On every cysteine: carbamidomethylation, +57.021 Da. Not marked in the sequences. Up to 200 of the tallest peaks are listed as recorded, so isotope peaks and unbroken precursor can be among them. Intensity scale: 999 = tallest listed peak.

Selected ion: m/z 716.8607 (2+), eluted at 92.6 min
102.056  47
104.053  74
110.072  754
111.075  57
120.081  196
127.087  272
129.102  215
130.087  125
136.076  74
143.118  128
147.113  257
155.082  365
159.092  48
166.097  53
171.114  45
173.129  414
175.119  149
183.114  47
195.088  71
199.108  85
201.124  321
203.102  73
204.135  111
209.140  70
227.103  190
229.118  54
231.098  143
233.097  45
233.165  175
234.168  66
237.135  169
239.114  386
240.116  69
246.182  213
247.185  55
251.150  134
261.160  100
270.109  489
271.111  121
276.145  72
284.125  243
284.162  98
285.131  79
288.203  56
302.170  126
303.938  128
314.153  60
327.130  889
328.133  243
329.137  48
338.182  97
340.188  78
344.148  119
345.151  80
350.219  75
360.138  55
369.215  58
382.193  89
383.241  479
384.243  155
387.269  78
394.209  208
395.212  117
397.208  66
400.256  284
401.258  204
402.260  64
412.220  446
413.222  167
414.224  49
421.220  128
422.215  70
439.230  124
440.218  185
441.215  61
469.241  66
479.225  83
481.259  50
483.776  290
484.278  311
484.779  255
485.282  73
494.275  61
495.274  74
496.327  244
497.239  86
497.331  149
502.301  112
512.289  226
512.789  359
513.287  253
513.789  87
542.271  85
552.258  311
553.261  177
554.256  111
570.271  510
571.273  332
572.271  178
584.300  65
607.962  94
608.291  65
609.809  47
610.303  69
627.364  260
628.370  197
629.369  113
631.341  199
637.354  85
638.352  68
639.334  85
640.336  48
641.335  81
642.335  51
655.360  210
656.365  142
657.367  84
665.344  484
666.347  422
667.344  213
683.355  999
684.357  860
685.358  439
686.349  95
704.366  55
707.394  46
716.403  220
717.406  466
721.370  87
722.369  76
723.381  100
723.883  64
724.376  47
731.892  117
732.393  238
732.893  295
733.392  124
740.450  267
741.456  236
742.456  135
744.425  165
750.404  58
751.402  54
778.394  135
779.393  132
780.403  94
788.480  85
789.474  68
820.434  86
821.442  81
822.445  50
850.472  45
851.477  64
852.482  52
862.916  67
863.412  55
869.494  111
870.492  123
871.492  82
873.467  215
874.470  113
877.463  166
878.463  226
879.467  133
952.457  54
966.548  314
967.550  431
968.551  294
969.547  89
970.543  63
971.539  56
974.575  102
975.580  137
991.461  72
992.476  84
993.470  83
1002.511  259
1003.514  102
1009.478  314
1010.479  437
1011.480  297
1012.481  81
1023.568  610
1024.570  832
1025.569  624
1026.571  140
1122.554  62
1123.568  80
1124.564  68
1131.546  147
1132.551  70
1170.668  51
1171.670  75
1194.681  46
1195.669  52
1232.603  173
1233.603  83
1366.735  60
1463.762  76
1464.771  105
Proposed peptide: SLTEEEIEDVLR
Match probability: 90%
Calculated mass: 1431.7093 Da
Share of listed intensity explained: 9%
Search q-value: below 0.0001
Residues whose order the peaks leave open: S1-L2
Labelled peaks:
102.056,immonium E
173.129,a2
175.119,y1
183.114,b2-H2O
201.124,b2
284.162,b3-H2O
288.203,y2
302.170,b3
387.269,y3
502.301,y4
608.291,y10-NH3²⁺
631.341,y5
744.425,y6
873.467,y7
874.470,y7 M+1
1002.511,y8
1003.514,y8 M+1
1131.546,y9
1132.551,y9 M+1
1232.603,y10
1233.603,y10 M+1
Looks chimeric with: HTVTMIPGDGIGPELMLHVK (3+, m/z 715.71): y1 147.113, b2 239.114, y2 246.182, b3 338.182, y3 383.241, b4 439.230, y4 496.327, b5 570.271, y5 627.364, b6 683.355, y6 740.450, b7 780.403, y7 869.494, b9 952.457, y8 966.548, b10 1009.478, y9 1023.568, b11 1122.554

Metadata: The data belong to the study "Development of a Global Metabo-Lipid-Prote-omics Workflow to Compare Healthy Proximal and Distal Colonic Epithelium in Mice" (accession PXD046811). The sample under study is from Mus musculus. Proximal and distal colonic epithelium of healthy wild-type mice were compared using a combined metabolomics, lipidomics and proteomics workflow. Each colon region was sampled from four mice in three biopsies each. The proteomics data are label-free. Conditions of this sample: genotype: wild type; health: healthy. The digesting enzyme was trypsin. Setup: Q Exactive HF-X, HCD.